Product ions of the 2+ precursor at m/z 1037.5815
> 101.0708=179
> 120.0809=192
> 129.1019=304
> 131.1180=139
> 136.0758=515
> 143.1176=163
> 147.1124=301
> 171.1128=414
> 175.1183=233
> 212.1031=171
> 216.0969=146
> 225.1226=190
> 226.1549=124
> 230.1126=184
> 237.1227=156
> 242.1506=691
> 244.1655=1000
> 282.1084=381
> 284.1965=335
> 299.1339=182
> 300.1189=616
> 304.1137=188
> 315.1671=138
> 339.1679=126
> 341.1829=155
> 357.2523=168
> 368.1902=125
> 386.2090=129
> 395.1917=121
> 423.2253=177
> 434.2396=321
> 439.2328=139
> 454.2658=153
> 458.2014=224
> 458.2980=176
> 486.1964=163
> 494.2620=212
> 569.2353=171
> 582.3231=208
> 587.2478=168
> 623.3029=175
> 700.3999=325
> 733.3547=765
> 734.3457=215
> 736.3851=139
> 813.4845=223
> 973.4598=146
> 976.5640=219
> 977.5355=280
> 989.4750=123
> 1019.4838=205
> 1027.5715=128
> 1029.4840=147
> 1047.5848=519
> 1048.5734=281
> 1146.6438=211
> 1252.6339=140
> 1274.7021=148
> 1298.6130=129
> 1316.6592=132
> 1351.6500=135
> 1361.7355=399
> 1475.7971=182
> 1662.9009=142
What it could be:
1) AVIQSTLSQVAYLNQTLPK 0.99
Modified residues: none; Theoretical neutral mass: 2073.1470 Da; Error: +0.7 ppm; Matched intensity: 40%; Backbone bonds with an ion: 13 of 18; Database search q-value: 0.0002; Taxon: Vibrio cholerae; Order not shown by the fragments: A1-V2, S5-L7, A11-Y12, N14-Q15
Fragment ions: 101.0708: imm(Q), 129.1019: y1-H2O, 136.0758: imm(Y), 143.1176: a2, 147.1124: y1, 171.1128: b2, 226.1549: y2-H2O, 244.1655: y2, 284.1965: b3, 315.1671: internal SQV, 357.2523: y3, 458.2980: y4, 582.3231: b6-H2O, 700.3999: y6, 813.4845: y7, 1027.5715: b10, 1047.5848: y9, 1146.6438: y10, 1274.7021: y11, 1361.7355: y12, 1662.9009: y15

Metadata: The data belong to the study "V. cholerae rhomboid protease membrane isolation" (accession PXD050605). The sample comes from Vibrio cholerae O1 biovar El Tor str. N16961. Experimental condition: strain: N16961; material: membrane fraction; fraction: gel band 10. Proteolytic enzyme: trypsin. Which instrument? Orbitrap Fusion Lumos.